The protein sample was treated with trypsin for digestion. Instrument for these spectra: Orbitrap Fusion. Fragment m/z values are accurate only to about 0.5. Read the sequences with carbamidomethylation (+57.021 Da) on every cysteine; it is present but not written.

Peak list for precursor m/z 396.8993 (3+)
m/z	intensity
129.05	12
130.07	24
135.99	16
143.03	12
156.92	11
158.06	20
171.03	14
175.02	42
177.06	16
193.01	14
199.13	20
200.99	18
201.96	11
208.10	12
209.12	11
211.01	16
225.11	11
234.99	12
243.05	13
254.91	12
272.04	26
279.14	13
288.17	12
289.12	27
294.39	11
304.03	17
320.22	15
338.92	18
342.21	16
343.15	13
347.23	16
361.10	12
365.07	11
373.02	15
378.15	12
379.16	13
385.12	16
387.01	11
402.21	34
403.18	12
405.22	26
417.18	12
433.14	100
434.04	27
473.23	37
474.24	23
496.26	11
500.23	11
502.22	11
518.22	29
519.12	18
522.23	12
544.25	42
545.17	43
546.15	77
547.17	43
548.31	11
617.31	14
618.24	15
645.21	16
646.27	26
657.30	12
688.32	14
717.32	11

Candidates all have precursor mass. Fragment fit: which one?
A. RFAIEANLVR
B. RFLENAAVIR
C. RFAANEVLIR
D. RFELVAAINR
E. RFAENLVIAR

Option D: RFELVAAINR. Matches among the b and y ions: 6 for A, 8 for B, 5 for C, 11 for D and 4 for E.

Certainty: firm, 99%
Matched peaks: a1+ at 129.05, y1-NH3+ at 158.06, y1+ at 175.02, y2-NH3+ at 272.04, y2+ at 289.12, b2+ at 304.03, y3-NH3+ or b7-H2O++ at 385.12, y3+ at 402.21, y3+ M+1 at 403.18, b3+ at 433.14, b3+ M+1 at 434.04, y4+ at 473.23, y5+ at 544.25, b4+ at 546.15, b5+ at 645.21